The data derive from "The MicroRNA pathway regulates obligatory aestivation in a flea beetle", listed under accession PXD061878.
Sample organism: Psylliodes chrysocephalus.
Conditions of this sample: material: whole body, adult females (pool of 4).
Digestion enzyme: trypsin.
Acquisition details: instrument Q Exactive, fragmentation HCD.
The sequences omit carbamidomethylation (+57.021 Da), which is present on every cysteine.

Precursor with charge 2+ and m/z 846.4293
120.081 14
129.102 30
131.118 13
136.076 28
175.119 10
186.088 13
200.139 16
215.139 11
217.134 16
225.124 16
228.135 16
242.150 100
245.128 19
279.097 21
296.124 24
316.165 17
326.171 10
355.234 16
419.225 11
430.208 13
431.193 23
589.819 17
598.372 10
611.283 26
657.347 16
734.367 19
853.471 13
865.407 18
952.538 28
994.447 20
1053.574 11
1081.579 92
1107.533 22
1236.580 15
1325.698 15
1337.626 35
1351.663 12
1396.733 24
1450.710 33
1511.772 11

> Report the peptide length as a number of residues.
15 residues long.

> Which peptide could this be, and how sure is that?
{"IQITELEMSLDSANK": 0.99}

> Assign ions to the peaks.
y1-H2O+ = 129.102, b2-NH3+ = 225.124, b2+ = 242.150, b3+ = 355.234, y4+ = 419.225, y7+ = 734.367, y8+ = 865.407, y9+ = 994.447, y10+ = 1107.533, y11+ = 1236.580, y12+ = 1337.626, y13+ = 1450.710